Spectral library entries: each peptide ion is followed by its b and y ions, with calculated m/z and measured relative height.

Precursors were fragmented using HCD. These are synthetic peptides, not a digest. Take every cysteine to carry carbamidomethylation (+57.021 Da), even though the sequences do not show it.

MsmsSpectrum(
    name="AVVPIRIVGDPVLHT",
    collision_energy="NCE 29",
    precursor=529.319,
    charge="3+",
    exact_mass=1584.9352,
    peakList=[(171.11, 45, "b(2)"), (257.12, 20, "y(2)"), (270.18, 9, "b(3)"), (283.67, 3, "y(5)++"), (370.21, 6, "y(3)"), (566.33, 18, "y(5)"), (608.87, 1, "b(12)++"), (610.36, 4, "y(11)++"), (658.89, 100, "y(12)++"), (708.42, 32, "y(13)++"), (738.38, 3, "y(7)")]
)

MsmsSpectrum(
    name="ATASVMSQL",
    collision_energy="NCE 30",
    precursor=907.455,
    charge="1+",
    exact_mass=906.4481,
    peakList=[(173.09, 28, "b(2)"), (244.13, 20, "b(3)"), (260.16, 48, "y(2)"), (331.16, 85, "b(4)"), (347.19, 39, "y(3)"), (430.23, 100, "b(5)"), (478.23, 37, "y(4)"), (561.27, 35, "b(6)"), (776.36, 24, "b(8)")]
)

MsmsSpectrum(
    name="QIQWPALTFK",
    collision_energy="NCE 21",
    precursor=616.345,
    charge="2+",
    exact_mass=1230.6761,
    peakList=[(147.11, 2, "y(1)"), (242.15, 20, "b(2)"), (294.18, 4, "y(2)"), (338.71, 2, "y(6)++"), (370.21, 15, "b(3)"), (395.23, 8, "y(3)"), (431.74, 4, "y(7)++"), (495.77, 8, "y(8)++"), (508.31, 3, "y(4)"), (552.32, 2, "y(9)++"), (556.29, 4, "b(4)"), (579.35, 3, "y(5)"), (676.40, 100, "y(6)"), (862.48, 43, "y(7)"), (990.54, 35, "y(8)")]
)

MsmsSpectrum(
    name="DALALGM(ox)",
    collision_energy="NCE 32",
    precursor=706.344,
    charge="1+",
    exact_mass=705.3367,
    peakList=[(166.05, 32, "y(1)"), (187.07, 14, "b(2)"), (223.07, 53, "y(2)"), (300.16, 100, "b(3)"), (336.16, 30, "y(3)"), (371.19, 78, "b(4)"), (407.20, 9, "y(4)"), (484.28, 4, "b(5)"), (520.28, 3, "y(5)"), (541.30, 4, "b(6)")]
)

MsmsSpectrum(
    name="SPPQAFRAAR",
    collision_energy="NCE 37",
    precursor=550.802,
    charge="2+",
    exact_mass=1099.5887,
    peakList=[(175.12, 85, "y(1)"), (185.09, 51, "b(2)"), (282.14, 7, "b(3)"), (317.19, 10, "y(3)"), (458.76, 60, "y(8)++"), (507.29, 100, "y(9)++"), (691.40, 7, "y(6)"), (819.46, 7, "y(7)"), (916.51, 51, "y(8)"), (926.48, 18, "b(9)")]
)

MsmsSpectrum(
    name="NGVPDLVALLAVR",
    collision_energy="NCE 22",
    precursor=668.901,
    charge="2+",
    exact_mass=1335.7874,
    peakList=[(172.07, 16, "b(2)"), (271.14, 100, "b(3)"), (274.19, 1, "y(2)"), (345.22, 3, "y(3)"), (458.31, 2, "y(4)"), (533.83, 50, "y(10)++"), (571.39, 2, "y(5)"), (583.37, 3, "y(11)++"), (596.30, 1, "b(6)"), (642.43, 5, "y(6)"), (695.37, 1, "b(7)"), (741.50, 3, "y(7)"), (1066.66, 99, "y(10)")]
)

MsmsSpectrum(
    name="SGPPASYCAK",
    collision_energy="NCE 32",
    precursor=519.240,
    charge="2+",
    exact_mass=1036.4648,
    peakList=[(145.06, 2, "b(2)"), (147.11, 3, "y(1)"), (218.15, 2, "y(2)"), (242.11, 5, "b(3)"), (339.17, 2, "b(4)"), (378.18, 4, "y(3)"), (398.69, 23, "y(7)++"), (410.20, 1, "b(5)"), (447.21, 100, "y(8)++"), (541.24, 3, "y(4)"), (628.28, 8, "y(5)"), (699.31, 10, "y(6)"), (796.37, 61, "y(7)"), (893.42, 4, "y(8)")]
)

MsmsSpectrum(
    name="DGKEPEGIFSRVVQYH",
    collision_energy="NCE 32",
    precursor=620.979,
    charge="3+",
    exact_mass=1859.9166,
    peakList=[(156.08, 74, "y(1)"), (301.15, 11, "b(3)"), (319.14, 15, "y(2)"), (430.19, 38, "b(4)"), (447.20, 4, "y(3)"), (518.27, 3, "y(8)++"), (546.27, 3, "y(4)"), (603.32, 10, "y(10)++"), (645.34, 2, "y(5)"), (658.34, 2, "b(12)++"), (667.85, 4, "y(11)++"), (707.87, 9, "b(13)++"), (713.31, 2, "b(7)"), (716.37, 100, "y(12)++"), (771.90, 18, "b(14)++"), (780.89, 17, "y(13)++"), (844.94, 3, "y(14)++"), (853.43, 4, "b(15)++"), (888.47, 4, "y(7)"), (1035.54, 6, "y(8)"), (1205.64, 2, "y(10)")]
)

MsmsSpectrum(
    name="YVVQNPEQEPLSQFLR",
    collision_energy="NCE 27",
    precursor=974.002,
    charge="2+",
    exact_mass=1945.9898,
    peakList=[(175.12, 8, "y(1)"), (263.14, 49, "b(2)"), (288.20, 5, "y(2)"), (362.21, 15, "b(3)"), (435.27, 11, "y(3)"), (490.27, 15, "b(4)"), (563.33, 8, "y(4)"), (604.31, 28, "b(5)"), (650.36, 13, "y(5)"), (672.35, 21, "y(11)++"), (701.36, 1, "b(6)"), (729.37, 12, "y(12)++"), (763.45, 2, "y(6)"), (793.40, 7, "y(13)++"), (830.40, 3, "b(7)"), (842.94, 7, "y(14)++"), (860.50, 65, "y(7)"), (958.46, 3, "b(8)"), (989.54, 24, "y(8)"), (1087.51, 7, "b(9)"), (1117.60, 12, "y(9)"), (1246.64, 6, "y(10)"), (1343.70, 100, "y(11)"), (1457.74, 29, "y(12)"), (1585.80, 8, "y(13)"), (1684.87, 3, "y(14)")]
)

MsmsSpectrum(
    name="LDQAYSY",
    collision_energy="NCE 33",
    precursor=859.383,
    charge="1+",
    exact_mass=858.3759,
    peakList=[(182.08, 3, "y(1)"), (229.12, 18, "b(2)"), (269.11, 22, "y(2)"), (357.18, 100, "b(3)"), (428.21, 56, "b(4)"), (432.18, 7, "y(3)"), (591.28, 6, "b(5)"), (631.27, 2, "y(5)")]
)

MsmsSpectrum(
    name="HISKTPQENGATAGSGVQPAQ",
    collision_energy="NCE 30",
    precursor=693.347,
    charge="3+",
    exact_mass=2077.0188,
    peakList=[(147.08, 41, "y(1)"), (218.11, 21, "y(2)"), (251.15, 16, "b(2)"), (315.17, 100, "y(3)"), (338.18, 2, "b(3)"), (443.22, 5, "y(4)"), (567.32, 4, "b(5)"), (582.29, 2, "b(11)++"), (632.82, 2, "b(12)++"), (668.34, 4, "b(13)++"), (696.85, 4, "b(14)++"), (740.36, 4, "b(15)++"), (768.87, 21, "b(16)++"), (792.44, 2, "b(7)"), (818.41, 18, "b(17)++"), (882.44, 22, "b(18)++"), (921.48, 3, "b(8)"), (966.48, 3, "b(20)++"), (1035.52, 1, "b(9)"), (1163.58, 3, "b(11)"), (1335.67, 4, "b(13)")]
)

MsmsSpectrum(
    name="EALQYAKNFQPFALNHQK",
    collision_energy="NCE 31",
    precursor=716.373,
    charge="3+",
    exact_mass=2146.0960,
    peakList=[(147.11, 3, "y(1)"), (201.09, 25, "b(2)"), (275.17, 2, "y(2)"), (314.17, 7, "b(3)"), (355.70, 2, "y(6)++"), (412.23, 11, "y(3)"), (442.23, 3, "b(4)"), (477.76, 35, "y(8)++"), (526.27, 10, "y(4)"), (597.30, 2, "b(10)++"), (605.29, 4, "b(5)"), (639.36, 12, "y(5)"), (676.33, 4, "b(6)"), (710.39, 24, "y(6)"), (736.39, 4, "y(12)++"), (771.91, 4, "y(13)++"), (853.44, 14, "y(14)++"), (857.46, 17, "y(7)"), (917.47, 3, "y(15)++"), (918.47, 9, "b(8)"), (954.52, 100, "y(8)"), (1065.54, 14, "b(9)"), (1082.57, 3, "y(9)"), (1193.59, 3, "b(10)")]
)

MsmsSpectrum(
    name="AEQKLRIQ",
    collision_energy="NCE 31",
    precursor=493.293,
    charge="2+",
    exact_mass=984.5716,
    peakList=[(147.08, 21, "y(1)"), (201.09, 45, "b(2)"), (329.15, 14, "b(3)"), (363.72, 32, "b(6)++"), (393.25, 14, "y(6)++"), (416.26, 40, "y(3)"), (457.77, 18, "y(7)++"), (529.35, 99, "y(4)"), (657.44, 100, "y(5)"), (785.50, 76, "y(6)")]
)